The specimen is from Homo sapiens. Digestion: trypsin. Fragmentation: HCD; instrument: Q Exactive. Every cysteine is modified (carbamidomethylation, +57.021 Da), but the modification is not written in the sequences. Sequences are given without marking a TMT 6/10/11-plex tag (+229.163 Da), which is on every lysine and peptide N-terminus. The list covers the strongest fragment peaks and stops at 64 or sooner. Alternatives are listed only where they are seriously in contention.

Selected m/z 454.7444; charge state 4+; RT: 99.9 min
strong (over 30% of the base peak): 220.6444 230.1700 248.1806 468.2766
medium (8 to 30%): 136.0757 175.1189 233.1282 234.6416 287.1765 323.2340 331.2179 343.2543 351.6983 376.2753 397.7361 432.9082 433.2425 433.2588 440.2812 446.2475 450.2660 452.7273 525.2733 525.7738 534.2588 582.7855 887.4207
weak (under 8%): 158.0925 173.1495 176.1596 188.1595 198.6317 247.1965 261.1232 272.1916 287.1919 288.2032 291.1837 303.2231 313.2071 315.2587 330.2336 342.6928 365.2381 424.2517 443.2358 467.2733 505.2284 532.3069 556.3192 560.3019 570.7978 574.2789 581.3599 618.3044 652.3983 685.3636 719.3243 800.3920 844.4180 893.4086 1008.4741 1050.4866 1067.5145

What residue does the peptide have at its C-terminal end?
R = arginine.

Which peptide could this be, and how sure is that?
THLAPYSDELRQ(+0.98)R
Match confidence: near certain, 99%
Other candidates: n/a

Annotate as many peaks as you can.
136.0757 -> Imm-Y; 158.0925 -> y(1)-NH3; 175.1189 -> y(1); 230.1700 -> intact tag; 233.1282 -> int. PY-CO; 234.6416 -> b(2)++; 261.1232 -> int. PY; 287.1765 -> y(4)++; 291.1837 -> b(3)++; 303.2231 -> a(1); 331.2179 -> b(1); 342.6928 -> y(5)-H2O++; 351.6983 -> y(5)++; 440.2812 -> a(2); 443.2358 -> y(3)-NH3; 450.2660 -> b(2)-H2O; 452.7273 -> y(7)++; 468.2766 -> b(2); 534.2588 -> y(8)++; 556.3192 -> y(4)-NH3; 581.3599 -> b(3); 582.7855 -> y(9)++; 618.3044 -> y(10)++; 652.3983 -> b(4); 685.3636 -> y(5)-NH3; 800.3920 -> y(6)-NH3; 887.4207 -> y(7)-NH3; 1050.4866 -> y(8)-NH3; 1067.5145 -> y(8)

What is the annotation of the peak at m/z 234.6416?
You are looking at b(2)++ at m/z 234.6416, which corresponds to the first 2 residues (TH), charge 2+.

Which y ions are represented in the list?
y1, y4, y5, y7, y8, y9 and y10.

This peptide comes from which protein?
Apolipoprotein A-I (APOA1, P02647), residues 185 to 197.